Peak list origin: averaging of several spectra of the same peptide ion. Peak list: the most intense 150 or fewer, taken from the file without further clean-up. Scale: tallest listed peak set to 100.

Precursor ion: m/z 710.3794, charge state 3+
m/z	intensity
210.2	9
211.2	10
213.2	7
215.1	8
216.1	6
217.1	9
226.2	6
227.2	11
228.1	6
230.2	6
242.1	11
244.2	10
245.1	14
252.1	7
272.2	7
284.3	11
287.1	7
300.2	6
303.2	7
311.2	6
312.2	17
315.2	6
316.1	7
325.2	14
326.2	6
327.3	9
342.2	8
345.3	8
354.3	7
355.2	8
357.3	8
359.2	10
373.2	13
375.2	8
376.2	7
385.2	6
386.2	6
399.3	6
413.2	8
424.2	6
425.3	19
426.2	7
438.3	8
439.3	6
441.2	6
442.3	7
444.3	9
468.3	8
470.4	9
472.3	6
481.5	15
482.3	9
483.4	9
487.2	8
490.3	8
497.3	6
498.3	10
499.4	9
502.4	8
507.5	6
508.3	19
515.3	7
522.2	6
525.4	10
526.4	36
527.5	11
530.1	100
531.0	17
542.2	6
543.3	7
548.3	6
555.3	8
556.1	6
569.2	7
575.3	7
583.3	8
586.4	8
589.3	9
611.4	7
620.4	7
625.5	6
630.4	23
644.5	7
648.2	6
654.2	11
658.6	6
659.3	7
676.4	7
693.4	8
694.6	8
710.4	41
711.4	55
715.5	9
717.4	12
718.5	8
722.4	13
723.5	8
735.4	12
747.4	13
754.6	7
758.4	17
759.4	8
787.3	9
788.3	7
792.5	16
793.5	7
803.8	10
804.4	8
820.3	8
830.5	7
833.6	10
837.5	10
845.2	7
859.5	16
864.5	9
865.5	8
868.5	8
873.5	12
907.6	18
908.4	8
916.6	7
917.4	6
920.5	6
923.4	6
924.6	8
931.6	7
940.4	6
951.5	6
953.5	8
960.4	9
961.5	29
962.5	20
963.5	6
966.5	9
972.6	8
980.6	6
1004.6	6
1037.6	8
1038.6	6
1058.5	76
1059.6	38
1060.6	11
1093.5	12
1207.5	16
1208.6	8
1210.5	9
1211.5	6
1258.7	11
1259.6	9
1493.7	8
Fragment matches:
530.1: y9^2
1058.5: y9
1059.6: y9 isotope
961.5: y8
962.5: y8 isotope
758.4: b8
481.5: y8^2
245.1: y2-NH3
373.2: b4
717.4: y6
1258.7: y11
242.1: b3-H2O
359.2: y6^2
244.2: y2-H2O
444.3: b5
1259.6: y11 isotope
589.3: y5
864.5: y7
375.2: y3
490.3: y4
759.4: b8 isotope
355.2: b4-H2O
586.4: y10^2
659.3: b7
ID: N[Deamidated]SGLASQVISLPPFQVDLSR
Est. probability: 99%
Modified residues: deamidation on N1
Chemical formula: C94H153N25O31
Calculated monoisotopic mass: 2128.1164 Da
Matched intensity: 28%
Bond coverage: 13 of 19
From protein: Transcriptional regulatory protein PhoP (phoP, P23836)
Taxon: Escherichia coli

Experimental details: The sample comes from Escherichia coli. The spectra were recorded with HCD fragmentation. Fragment m/z values are accurate only to about 0.5.